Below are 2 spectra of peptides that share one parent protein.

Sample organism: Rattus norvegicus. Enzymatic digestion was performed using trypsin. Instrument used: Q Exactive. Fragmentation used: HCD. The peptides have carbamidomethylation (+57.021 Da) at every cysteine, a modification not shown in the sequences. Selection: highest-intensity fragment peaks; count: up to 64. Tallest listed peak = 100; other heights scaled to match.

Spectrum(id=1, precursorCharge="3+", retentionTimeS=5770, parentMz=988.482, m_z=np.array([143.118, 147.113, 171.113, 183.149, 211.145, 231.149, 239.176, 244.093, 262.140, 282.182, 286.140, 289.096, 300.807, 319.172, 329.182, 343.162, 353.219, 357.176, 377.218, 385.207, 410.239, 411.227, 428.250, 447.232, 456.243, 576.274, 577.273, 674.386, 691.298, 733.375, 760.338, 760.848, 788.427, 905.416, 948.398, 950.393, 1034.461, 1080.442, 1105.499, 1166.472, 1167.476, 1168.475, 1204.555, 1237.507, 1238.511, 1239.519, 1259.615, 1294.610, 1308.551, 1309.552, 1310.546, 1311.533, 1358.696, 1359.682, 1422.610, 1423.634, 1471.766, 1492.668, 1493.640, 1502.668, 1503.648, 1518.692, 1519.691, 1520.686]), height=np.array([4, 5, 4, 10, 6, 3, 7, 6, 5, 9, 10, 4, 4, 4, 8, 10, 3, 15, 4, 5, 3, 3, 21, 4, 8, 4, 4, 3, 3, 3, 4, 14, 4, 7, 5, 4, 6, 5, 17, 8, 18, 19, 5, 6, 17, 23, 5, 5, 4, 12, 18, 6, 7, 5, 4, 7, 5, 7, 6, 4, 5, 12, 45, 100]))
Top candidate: KTFPTVNPSTGEVICQVAEGN[+0.9840]KEDVDK 95%
Peak identities: y1 = 147.113, y2 = 262.140, y6 = 733.375, y8 = 905.416, y9 = 1034.461, y10 = 1105.499, y11 = 1204.555, y13 = 1492.668, b3 = 377.218, b6 = 674.386, b7 = 788.427, b12 = 1259.615, b13 = 1358.696, b14 = 1471.766, b6-NH3++ = 329.182

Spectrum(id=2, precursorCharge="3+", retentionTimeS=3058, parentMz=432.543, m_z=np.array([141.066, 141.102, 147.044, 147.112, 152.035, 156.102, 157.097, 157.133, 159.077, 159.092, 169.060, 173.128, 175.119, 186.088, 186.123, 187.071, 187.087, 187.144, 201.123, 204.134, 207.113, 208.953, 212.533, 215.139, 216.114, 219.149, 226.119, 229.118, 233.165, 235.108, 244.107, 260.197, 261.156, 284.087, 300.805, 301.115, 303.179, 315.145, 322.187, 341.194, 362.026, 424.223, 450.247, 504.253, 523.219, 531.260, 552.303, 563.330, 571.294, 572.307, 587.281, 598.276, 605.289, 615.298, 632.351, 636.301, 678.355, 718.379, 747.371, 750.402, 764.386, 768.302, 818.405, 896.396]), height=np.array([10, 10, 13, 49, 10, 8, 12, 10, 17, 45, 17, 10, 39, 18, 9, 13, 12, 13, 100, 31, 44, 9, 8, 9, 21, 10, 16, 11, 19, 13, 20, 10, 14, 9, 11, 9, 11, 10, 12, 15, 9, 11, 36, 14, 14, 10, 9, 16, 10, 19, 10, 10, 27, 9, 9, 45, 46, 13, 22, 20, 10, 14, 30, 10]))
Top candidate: YAGWADKYHGK 99%
Peak identities: y1 = 147.112, y2 = 204.134, y3 = 341.194, y4 = 504.253, y5 = 632.351, y6 = 747.371, y7 = 818.405, y9++ = 531.260, b2 = 235.108, y2-H2O = 186.123, a2 = 207.113, int(AGW) = 315.145, immonium W = 159.092

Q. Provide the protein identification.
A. Aldehyde dehydrogenase, mitochondrial (Aldh2, P11884).

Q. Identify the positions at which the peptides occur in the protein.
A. KTFPTVNPSTGEVICQVAEGNKEDVDK (54-80), YAGWADKYHGK (151-161).

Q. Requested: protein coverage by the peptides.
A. Of 519 residues, they cover 38 (7%).